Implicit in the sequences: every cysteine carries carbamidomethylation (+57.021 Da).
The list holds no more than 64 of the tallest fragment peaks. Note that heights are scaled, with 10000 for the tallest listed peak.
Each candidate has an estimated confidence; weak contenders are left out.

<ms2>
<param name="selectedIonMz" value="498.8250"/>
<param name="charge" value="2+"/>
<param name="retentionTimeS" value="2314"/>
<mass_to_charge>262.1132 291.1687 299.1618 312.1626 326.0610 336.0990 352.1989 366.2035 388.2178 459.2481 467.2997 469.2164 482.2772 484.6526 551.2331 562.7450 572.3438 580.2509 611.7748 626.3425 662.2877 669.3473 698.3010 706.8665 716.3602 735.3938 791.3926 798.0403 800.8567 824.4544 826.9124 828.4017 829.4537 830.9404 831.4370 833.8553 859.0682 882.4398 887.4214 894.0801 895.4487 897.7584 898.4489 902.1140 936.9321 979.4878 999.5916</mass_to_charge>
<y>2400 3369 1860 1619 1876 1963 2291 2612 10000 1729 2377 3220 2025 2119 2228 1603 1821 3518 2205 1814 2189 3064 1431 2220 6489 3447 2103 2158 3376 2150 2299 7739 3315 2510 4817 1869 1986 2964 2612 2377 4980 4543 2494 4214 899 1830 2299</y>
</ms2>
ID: VVLIIAPSGK
Confidence in the match: probable
Theoretical neutral mass: 995.6379 Da; Precursor error: -2.5 ppm; Intensity explained: 13%; Backbone bonds with an ion: 4 of 9; Neutral mass: 995.635 Da
Ions assigned: 291.1687 (y3); 388.2178 (y4); 459.2481 (y5); 572.3438 (y6)

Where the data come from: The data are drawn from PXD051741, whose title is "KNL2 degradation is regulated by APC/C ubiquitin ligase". Sample origin: Arabidopsis thaliana. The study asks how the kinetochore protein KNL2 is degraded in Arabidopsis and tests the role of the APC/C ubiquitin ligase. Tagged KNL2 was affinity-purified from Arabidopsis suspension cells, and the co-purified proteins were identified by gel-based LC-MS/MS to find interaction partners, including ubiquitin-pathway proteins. Recorded for this sample: extract: IgG bead affinity purification, in-gel tryptic digest. Enzymatic digestion was performed using trypsin. Acquisition was done on maXis.